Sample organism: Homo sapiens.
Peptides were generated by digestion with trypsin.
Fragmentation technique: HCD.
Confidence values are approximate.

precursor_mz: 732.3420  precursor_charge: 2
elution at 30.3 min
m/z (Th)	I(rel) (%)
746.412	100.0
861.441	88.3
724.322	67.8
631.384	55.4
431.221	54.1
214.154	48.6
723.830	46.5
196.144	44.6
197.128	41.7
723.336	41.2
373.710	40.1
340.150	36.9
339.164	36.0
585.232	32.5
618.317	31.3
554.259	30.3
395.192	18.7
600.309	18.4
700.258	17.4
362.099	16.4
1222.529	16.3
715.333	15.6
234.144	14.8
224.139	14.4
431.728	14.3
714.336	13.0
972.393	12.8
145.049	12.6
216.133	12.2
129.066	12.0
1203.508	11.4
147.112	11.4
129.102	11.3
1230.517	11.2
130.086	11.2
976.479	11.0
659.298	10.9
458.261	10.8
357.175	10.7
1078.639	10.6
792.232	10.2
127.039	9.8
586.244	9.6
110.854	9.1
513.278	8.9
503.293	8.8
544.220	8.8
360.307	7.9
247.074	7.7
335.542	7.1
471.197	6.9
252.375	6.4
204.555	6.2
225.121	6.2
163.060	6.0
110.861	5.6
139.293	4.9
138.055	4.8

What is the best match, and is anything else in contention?
QIDMDN[+0.9840]DRQLSK (99%)

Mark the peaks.
129.102  y_1-18
130.086  y_1-17
147.112  y_1
214.154  a_2
216.133  y_2-18
224.139  b_2-18
225.121  b_2-17
234.144  y_2
247.074  int DM
339.164  b_3-18
340.150  b_3-17
357.175  b_3
362.099  int DMD
373.710  y_6^2
431.221  y_7^2
458.261  y_4-17
513.278  int DRQL
554.259  y_9^2
585.232  b_5-18
631.384  y_5
659.298  b_11^2
700.258  b_6-18
723.336  precursor-18^2
723.830  precursor-17^2
746.412  y_6
861.441  y_7
976.479  y_8
1222.529  y_10

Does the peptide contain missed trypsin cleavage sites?
1, located after R8.

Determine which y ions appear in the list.
y1, y2, y5, y6, y7, y8, y9 and y10.